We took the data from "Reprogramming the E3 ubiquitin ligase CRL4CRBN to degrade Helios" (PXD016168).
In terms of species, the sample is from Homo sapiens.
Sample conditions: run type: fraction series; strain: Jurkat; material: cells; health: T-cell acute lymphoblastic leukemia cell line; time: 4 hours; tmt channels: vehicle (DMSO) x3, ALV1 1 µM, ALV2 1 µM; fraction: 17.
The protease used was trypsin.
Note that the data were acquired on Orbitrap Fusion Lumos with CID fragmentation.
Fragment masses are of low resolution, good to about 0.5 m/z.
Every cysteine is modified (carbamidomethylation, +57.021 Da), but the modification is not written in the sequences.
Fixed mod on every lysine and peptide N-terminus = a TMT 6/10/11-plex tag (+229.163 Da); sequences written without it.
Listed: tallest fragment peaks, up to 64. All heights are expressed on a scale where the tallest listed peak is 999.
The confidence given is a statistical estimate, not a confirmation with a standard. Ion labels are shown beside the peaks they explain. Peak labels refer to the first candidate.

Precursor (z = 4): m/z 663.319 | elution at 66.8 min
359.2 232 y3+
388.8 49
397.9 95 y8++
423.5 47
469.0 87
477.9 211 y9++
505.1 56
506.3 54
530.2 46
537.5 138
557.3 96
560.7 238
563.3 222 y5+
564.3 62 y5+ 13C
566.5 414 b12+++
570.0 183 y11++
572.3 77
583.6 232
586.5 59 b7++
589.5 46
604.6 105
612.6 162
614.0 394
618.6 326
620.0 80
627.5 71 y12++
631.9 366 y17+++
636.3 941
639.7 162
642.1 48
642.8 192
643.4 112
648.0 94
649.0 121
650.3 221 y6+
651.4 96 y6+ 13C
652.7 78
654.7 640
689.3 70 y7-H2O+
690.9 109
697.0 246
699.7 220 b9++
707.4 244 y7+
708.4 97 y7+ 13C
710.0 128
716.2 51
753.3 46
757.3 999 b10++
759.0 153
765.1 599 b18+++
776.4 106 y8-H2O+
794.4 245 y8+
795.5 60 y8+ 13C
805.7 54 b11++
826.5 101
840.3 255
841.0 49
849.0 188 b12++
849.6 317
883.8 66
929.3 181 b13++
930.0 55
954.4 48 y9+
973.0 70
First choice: YHEVHYILLDPSCSGSGM(+15.99)PSR 0.99
Bond coverage: 11 of 20
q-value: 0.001
Protein: 28S rRNA (cytosine-C(5))-methyltransferase (NSUN5, Q96P11)
Position in protein: 296-316
Organism: Homo sapiens
Residues whose order the peaks leave open: Y1-V4, H5-I7, G17-M18, P19-R21